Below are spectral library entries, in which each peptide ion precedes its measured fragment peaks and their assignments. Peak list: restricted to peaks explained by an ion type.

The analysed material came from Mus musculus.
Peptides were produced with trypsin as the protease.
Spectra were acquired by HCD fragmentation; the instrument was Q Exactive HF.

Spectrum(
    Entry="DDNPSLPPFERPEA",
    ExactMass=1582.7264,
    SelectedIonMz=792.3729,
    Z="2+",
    mz_array=[120.081, 167.082, 185.093, 201.124, 231.061, 280.165, 298.175, 345.103, 442.154, 471.737, 472.248, 511.175, 529.185, 620.326, 624.259, 625.254, 627.323, 845.411, 925.439, 942.464, 1055.536, 1142.572, 1239.625],
    intensity_array=[3, 5, 3, 6, 4, 5, 3, 9, 3, 9, 6, 12, 4, 2, 6, 4, 3, 5, 2, 100, 3, 4, 6],
    ion=["immonium F", "internal PS-H2O", "internal PS", "internal SL", "b2", "internal PSL-H2O", "internal PSL", "b3", "b4", "y8 2+", "y4", "b5-H2O", "b5", "y11 2+", "b6-H2O", "b6-NH3", "internal PPFER", "y7", "y8-NH3", "y8", "y9", "y10", "y11"]
)
Estimated confidence: 99%

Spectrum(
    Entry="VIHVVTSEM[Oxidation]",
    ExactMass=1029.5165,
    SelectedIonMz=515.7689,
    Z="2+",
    mz_array=[72.081, 84.045, 86.097, 102.055, 110.072, 166.053, 185.165, 201.122, 237.135, 277.085, 295.096, 336.203, 350.218, 421.291, 449.287, 548.357, 631.388, 649.408, 718.417],
    intensity_array=[59, 4, 29, 10, 17, 100, 10, 6, 9, 19, 6, 6, 44, 5, 31, 17, 5, 5, 4],
    ion=["immonium V", "immonium E-H2O", "immonium L/I", "immonium E", "immonium H", "y1", "a2", "internal VT", "internal HV", "y2-H2O", "y2", "internal HVV", "b3", "a4", "b4", "b5", "b6-H2O", "b6", "b7-H2O"]
)
Estimated confidence: 90%

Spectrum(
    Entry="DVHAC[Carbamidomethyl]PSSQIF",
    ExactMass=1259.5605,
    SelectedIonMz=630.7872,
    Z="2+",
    mz_array=[101.071, 110.071, 120.081, 166.086, 198.087, 216.098, 279.170, 340.643, 352.160, 375.154, 384.160, 400.182, 418.670, 423.197, 482.700, 555.233, 583.228, 749.305, 767.311, 836.332, 854.341, 964.390, 982.402, 1095.484],
    intensity_array=[30, 9, 54, 67, 11, 16, 44, 12, 20, 15, 39, 9, 26, 25, 10, 9, 97, 12, 28, 23, 16, 56, 100, 10],
    ion=["immonium Q", "immonium H", "immonium F", "y1", "internal SQ-H2O", "internal SQ", "y2", "b6 2+", "b3", "b7-H2O 2+", "b7 2+", "internal PSSQ", "b8-H2O 2+", "b4", "b9-H2O 2+", "a5", "b5", "b7-H2O", "b7", "b8-H2O", "b8", "b9-H2O", "b9", "b10"]
)
Estimated confidence: 99%

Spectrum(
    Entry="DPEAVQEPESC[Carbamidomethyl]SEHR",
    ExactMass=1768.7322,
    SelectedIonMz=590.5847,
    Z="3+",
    mz_array=[175.119, 185.092, 195.076, 199.108, 201.087, 213.087, 227.102, 228.134, 230.113, 258.108, 298.139, 299.172, 312.178, 314.135, 324.119, 342.129, 357.176, 388.160, 413.166, 501.208, 512.234, 528.252, 552.242, 556.724, 620.753, 621.249, 629.758, 640.293, 679.293, 688.282, 714.810, 769.336, 775.314, 904.356, 1001.409, 1130.452],
    intensity_array=[18, 45, 14, 15, 12, 41, 30, 19, 9, 26, 10, 12, 20, 8, 13, 53, 11, 10, 45, 62, 25, 22, 9, 24, 17, 31, 9, 11, 11, 19, 10, 20, 51, 15, 100, 18],
    ion=["y1", "a2", "b2-H2O", "internal PE-CO", "internal EA", "b2", "internal PE", "internal VQ", "internal QE-CO", "internal QE", "internal PEA", "internal AVQ", "y2", "a3", "b3-H2O", "b3", "internal VQE", "y6 2+", "b4", "y8 2+", "b5", "y4", "y14 3+", "y9-H2O 2+", "y10-H2O 2+", "y10-NH3 2+", "y10 2+", "b6", "y11 2+", "y5", "y12 2+", "b7", "y6", "y7", "y8", "y9"]
)
Estimated confidence: 98%